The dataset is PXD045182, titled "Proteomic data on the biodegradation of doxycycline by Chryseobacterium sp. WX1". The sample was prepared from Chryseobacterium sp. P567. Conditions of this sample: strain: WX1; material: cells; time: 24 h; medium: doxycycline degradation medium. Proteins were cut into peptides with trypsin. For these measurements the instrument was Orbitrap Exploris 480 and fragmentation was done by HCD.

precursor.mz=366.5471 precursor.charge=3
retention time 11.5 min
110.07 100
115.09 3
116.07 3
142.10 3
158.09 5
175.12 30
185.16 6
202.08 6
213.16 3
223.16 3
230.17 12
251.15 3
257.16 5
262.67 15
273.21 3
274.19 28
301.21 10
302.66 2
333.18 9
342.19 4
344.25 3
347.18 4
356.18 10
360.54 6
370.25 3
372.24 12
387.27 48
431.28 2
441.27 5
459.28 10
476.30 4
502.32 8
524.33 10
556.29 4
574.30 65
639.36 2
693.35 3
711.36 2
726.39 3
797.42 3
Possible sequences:
* [TMT6plex]-AASDHLVR | high
Chemical formula: C44[13C]4H81N14[15N]O14
Calculated monoisotopic mass: 1096.6192 Da
Precursor error: +0.2 ppm
Explained intensity: 91%
Cleavages seen: 7 of 7
Precursor neutral mass: 1096.619 Da
Order not fixed by the main ion series: none
Annotated peaks: {"imm. H": 110.07, "b4": 574.30, "y3": 387.27, "y1": 175.12, "y2": 274.19, "y4++": 262.67, "whole tag": 230.17, "b2": 372.24, "b3": 459.28, "b1": 301.21, "b5++": 356.18, "y4": 524.33, "LV-CO internal": 185.16, "precursor-H2O+++": 360.54, "y2-NH3": 257.16, "b3-H2O": 441.27, "y1-NH3": 158.09, "b5-H2O++": 347.18, "b4-H2O": 556.29, "a2": 344.25, "y7": 797.42, "HL internal": 251.15, "LV internal": 213.16, "HL-CO internal": 223.16, "a1": 273.21, "y6": 726.39, "b5-H2O": 693.35, "y3-NH3": 370.25, "y5": 639.36, "b5": 711.36, "a3": 431.28}